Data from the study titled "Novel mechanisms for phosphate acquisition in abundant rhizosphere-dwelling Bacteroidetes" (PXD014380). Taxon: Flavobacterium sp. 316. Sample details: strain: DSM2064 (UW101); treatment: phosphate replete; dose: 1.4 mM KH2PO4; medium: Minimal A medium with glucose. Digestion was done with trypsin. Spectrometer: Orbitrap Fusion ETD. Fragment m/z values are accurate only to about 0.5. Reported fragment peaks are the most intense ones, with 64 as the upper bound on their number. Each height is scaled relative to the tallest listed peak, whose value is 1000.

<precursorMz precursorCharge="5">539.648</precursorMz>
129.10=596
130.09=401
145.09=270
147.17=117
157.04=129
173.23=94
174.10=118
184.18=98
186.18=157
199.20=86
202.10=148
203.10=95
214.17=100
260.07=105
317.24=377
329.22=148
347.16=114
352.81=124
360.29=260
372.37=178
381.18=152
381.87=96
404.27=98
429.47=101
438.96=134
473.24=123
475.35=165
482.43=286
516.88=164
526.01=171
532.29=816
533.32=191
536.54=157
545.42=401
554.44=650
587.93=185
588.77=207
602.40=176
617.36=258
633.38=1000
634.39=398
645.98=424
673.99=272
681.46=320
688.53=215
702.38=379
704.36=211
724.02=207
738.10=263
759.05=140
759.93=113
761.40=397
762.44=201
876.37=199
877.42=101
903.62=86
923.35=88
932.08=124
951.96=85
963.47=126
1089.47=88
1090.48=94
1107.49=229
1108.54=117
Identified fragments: y6 (633.38), y5 (532.29), y12 2+ (554.44), b2 (129.10), y6 isotope (634.39), y8 (761.40), y6 2+ (317.24), b14 2+ (681.46), y10 2+ (482.43), b15 2+ (738.10), y3 (360.29), y12 (1107.49), y7 (704.36), y8 isotope (762.44), y9 (876.37), y5 isotope (533.32), y4 (475.35), b3 or y2-H2O (186.18), y8 2+ (381.18), y16-H2O 2+ (759.05), y9 2+ (438.96), y10 (963.47), y7 2+ or b9 2+ (352.81), y1 (147.17), y12 isotope (1108.54), y9 isotope (877.42), y12-NH3 (1090.48), y12-H2O (1089.47)
Possible sequences:
- AGGSGGSDDHRYSNLIGSSDGATGDRGK | almost certain
Mods: none | Theoretical neutral mass: 2693.2026 Da | Matched intensity: 56% | Bond coverage: 13 of 27 | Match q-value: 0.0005 | Order not shown by the fragments: A1-G2, G3-N14, G17-S18, R26-G27